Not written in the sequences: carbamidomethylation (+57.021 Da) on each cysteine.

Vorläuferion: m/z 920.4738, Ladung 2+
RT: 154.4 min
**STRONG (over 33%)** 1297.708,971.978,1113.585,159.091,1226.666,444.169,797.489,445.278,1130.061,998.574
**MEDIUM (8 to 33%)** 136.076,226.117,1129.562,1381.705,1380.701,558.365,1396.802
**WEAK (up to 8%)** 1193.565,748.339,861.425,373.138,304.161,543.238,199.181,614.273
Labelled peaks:
445.278: y(4)
558.365: y(5)
797.489: y(8)
998.574: y(10)
1113.585: y(11)
1226.666: y(12)
1297.708: y(13)
1396.802: y(14)
373.138: b(4)
444.169: b(5)
543.238: b(6)
614.273: b(7)
1193.565: b(13)-H2O
Candidate: GAEDAVALDSNPAAIANLK (near certain, 99%)
PTMs: none
Elemental formula: C78H130N22O29
Calculated monoisotopic mass: 1838.9374 Da
Precursor mass error: -2.4 ppm
Matched intensity: 59%
Cleavages seen: 9 of 18
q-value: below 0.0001
Protein: Ribosomal RNA small subunit methyltransferase D (PP_5114, Q88CR6)
Protein's organism: Pseudomonas putida
Observed mass: 1838.933 Da
Residues the ladder does not order: G1-D4, S10-N11, P12-A14, A16-K19

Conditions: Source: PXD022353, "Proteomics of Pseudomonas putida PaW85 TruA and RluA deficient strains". Sample species: Pseudomonas putida KT2440. Cleaved with trypsin. Source instrument: LTQ Orbitrap XL.